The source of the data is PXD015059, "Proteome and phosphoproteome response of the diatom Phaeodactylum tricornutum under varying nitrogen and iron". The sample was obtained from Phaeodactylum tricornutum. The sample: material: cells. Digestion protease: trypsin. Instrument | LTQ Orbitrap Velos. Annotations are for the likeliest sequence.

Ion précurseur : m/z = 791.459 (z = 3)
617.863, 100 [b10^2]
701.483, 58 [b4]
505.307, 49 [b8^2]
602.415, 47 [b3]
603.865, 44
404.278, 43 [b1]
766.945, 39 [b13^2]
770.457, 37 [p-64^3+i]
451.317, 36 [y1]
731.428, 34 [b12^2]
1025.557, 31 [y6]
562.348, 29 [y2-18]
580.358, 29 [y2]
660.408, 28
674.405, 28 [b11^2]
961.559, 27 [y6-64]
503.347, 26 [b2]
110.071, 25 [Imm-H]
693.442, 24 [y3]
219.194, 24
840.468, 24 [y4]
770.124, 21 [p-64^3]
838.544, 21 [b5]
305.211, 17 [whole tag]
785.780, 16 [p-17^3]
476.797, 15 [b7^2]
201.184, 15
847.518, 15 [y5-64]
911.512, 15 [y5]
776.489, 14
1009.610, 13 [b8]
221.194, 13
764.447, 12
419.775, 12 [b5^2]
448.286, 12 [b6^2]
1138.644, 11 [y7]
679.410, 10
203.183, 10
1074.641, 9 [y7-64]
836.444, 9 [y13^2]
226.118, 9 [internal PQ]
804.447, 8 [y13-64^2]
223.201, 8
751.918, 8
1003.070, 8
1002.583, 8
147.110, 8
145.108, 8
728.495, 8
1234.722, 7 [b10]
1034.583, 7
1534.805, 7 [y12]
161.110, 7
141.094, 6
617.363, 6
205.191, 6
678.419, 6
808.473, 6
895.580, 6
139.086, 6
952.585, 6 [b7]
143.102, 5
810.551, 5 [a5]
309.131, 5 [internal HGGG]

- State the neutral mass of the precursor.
  The expression (m/z − 1.00728) × 3 evaluates to 2371.355 Da.

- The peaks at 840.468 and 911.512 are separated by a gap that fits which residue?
  The distance between the peaks is 71.044, which fits the residue mass of alanine (A), 71.037.

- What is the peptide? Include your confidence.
  - [+304.2054]-VVVVHGGGPQINAM[+15.9949]LEK[+304.2054], 0.99

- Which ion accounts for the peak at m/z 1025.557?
  You are looking at y6 at m/z 1025.557, which corresponds to the last 6 residues (NAMLEK), charge 1+.

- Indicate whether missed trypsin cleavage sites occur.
  No missed sites.

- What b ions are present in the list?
  b1, b2, b3, b4, b5, b6, b7, b8, b10, b11, b12 and b13.